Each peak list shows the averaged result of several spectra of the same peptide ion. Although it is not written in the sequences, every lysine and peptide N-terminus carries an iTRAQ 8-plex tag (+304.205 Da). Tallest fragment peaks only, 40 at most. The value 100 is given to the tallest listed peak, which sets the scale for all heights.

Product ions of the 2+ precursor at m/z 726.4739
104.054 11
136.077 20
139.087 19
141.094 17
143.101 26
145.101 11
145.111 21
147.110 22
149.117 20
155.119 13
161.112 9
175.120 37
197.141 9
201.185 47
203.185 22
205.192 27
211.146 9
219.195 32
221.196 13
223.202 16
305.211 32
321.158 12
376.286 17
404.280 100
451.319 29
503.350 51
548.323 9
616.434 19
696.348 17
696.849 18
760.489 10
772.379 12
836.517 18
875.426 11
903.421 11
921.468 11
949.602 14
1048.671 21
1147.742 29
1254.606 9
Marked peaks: 305.211 intact tag; 376.286 a1; 404.280 b1; 451.319 y1; 503.350 b2; 616.434 b3; 760.489 b5; 836.517 y5; 949.602 y6; 1048.671 y7
Best candidate: VVISGLQK (firm, 99%)
Mods: only the fixed ones
Formula: C52[13C]14H118N16[15N]2O17
Theoretical neutral mass: 1450.9333 Da
Explained intensity: 37%
Cleavages seen: 5 of 7
Source protein: Multidrug efflux pump subunit AcrA (acrA, P0AE06)
Location: 359-366
Stretches of unproven order: S4-G5, L6-Q7

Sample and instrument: This one is from Escherichia coli. Fragmentation method: HCD.